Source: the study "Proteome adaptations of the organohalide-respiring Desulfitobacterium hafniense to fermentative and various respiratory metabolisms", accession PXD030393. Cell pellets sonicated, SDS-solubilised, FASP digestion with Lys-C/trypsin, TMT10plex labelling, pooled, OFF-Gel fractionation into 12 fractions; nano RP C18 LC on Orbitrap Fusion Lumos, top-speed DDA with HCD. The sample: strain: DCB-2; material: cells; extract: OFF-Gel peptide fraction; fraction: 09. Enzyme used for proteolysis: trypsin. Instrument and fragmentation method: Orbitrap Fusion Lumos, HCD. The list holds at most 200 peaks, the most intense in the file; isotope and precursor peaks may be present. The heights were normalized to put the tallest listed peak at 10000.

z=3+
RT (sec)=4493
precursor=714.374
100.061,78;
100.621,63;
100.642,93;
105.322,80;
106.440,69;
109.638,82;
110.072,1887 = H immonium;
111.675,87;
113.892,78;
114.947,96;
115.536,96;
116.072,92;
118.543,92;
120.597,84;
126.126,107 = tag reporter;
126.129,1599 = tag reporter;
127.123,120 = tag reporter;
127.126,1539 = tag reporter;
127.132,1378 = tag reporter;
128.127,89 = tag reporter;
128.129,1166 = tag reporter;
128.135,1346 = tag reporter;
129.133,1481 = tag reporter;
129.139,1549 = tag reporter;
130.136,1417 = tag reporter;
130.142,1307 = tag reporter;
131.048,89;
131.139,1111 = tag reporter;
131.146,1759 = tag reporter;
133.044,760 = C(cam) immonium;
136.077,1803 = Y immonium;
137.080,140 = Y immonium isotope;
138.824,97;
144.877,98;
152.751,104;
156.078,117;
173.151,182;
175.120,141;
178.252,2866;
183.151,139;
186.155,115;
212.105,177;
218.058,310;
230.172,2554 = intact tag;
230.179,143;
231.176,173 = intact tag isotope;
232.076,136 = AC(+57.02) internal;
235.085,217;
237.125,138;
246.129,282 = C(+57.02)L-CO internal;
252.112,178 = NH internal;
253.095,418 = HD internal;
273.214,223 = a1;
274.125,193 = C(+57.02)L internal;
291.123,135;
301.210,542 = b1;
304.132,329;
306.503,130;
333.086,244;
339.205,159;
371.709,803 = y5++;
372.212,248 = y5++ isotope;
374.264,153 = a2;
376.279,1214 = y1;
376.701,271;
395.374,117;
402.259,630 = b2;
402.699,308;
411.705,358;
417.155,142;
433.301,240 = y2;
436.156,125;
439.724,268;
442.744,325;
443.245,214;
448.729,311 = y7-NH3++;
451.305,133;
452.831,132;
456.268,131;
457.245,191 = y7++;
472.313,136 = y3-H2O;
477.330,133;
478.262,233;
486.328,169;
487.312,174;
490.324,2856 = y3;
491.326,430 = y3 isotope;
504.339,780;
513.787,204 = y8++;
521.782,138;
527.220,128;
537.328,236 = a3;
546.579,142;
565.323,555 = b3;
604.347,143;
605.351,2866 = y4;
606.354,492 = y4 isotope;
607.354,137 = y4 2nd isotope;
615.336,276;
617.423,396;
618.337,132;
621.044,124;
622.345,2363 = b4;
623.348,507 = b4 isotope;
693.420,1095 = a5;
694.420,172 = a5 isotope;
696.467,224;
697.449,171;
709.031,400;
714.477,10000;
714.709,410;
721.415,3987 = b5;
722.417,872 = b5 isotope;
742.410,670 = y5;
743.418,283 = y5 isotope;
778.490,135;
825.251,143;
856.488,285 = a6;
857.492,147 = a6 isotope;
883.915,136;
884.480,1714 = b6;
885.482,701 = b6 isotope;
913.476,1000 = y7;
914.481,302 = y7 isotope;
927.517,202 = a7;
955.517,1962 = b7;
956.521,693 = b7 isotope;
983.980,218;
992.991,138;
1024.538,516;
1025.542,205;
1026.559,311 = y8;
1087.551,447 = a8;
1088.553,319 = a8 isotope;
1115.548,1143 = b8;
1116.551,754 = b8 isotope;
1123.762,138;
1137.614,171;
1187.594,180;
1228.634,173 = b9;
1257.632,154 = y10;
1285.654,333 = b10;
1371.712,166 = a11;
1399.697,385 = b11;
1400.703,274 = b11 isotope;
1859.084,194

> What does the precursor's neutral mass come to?
The expression (m/z − 1.00728) × 3 evaluates to 2140.100 Da.

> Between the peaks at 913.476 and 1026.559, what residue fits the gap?
The separation is 113.083, consistent with leucine or isoleucine (L/I) at residue mass 113.084.

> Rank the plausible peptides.
1) (+229.16)-ATYGVYAC(+57.02)LGNHDGGK(+229.16) (confident)

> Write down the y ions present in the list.
y1, y2, y3, y4, y5, y7, y8 and y10.

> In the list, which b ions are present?
b1, b2, b3, b4, b5, b6, b7, b8, b9, b10 and b11.

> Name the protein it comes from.
Metallophosphoesterase (Dhaf_3376, B8G2P4), residues 219 to 234.